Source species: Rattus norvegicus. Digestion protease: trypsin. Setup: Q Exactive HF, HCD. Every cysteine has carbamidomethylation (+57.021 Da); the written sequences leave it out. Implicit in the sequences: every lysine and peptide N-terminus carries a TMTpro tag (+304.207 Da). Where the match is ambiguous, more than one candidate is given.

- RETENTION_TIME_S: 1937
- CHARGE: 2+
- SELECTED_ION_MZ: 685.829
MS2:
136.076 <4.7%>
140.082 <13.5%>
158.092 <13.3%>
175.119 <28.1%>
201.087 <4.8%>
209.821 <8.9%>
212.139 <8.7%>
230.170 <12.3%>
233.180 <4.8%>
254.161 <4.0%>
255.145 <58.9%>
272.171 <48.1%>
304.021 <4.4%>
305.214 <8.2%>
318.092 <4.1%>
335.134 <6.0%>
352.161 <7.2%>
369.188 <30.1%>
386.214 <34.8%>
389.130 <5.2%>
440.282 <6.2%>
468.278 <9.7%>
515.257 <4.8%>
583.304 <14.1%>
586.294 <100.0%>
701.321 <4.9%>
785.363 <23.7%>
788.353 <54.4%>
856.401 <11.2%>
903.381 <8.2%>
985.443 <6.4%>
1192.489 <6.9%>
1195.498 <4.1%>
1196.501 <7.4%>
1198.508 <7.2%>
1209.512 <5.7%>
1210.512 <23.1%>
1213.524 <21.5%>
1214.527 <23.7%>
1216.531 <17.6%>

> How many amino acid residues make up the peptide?
Length: 9 residues.

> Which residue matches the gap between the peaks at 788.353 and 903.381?
The peaks are 115.028 apart, matching aspartate (D) with residue mass 115.027.

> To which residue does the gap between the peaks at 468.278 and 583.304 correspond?
Measured gap 115.026 versus residue mass 115.027: a match to aspartate (D).

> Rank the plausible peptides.
YDSDAENPR [0.99]

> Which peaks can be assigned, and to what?
y_5 (586.294) | y_2-NH3 (255.145) | y_7 (788.353) | y_2 (272.171) | y_3 (386.214) | y_3-NH3 (369.188) | y_1 (175.119) | b_4 (785.363) | b_2 (583.304) | y_1-NH3 (158.092) | b_5 (856.401) | b_1 (468.278) | cleaved tag (305.214) | y_8 (903.381) | b_6 (985.443) | a_1 (440.282) | internal-DSDA (389.130) | y_6 (701.321) | y_4 (515.257) | internal-AE (201.087) | imm. Y (136.076) | internal-DSD (318.092) | y_2-H2O (254.161)